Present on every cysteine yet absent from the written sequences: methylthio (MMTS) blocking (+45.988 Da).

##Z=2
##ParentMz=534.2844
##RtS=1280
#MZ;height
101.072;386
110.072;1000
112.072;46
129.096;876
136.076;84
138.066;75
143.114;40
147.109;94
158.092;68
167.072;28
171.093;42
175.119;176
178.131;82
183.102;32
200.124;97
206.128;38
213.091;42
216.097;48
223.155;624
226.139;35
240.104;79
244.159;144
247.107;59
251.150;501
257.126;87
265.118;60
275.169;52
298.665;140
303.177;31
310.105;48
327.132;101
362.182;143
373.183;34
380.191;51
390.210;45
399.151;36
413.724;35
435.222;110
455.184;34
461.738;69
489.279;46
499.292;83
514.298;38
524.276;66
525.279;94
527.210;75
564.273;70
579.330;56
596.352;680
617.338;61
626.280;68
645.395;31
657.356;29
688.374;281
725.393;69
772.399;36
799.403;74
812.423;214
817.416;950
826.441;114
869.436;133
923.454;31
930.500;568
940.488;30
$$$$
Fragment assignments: {"immonium H": 110.07, "y7": 817.42, "a2": 223.16, "y8": 930.50, "b2": 251.15, "immonium Q": 101.07, "y6": 688.37, "y1": 175.12, "b3-H2O": 362.18, "precursor-H2O^2": 525.28, "y7-H2O": 799.40, "y1-NH3": 158.09, "y5": 617.34, "b3": 380.19, "internal QS": 216.10, "y4": 489.28, "y3": 390.21, "y3-NH3": 373.18}
Candidates:
  HLEAQVQSR (0.99)
Modifications: none | Chemical formula: C44H74N16O15 | Precursor mass error: +2.1 ppm | Matched intensity: 53% | Bond coverage: 7 of 8 | From protein: Retinoic acid induced 14 (RAI14, A0A8V0YIA7) | Protein positions: 421-429 | Observed mass: 1066.554 Da

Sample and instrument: Material from Gallus gallus was analysed. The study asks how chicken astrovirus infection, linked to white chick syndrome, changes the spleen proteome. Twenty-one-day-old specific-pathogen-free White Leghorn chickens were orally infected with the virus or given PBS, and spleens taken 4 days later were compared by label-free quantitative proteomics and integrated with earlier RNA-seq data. Experimental condition: strain: specific-pathogen-free White Leghorn; material: spleen; time: 4 days post-infection. Protein cleavage by trypsin. Instrument: Q Exactive.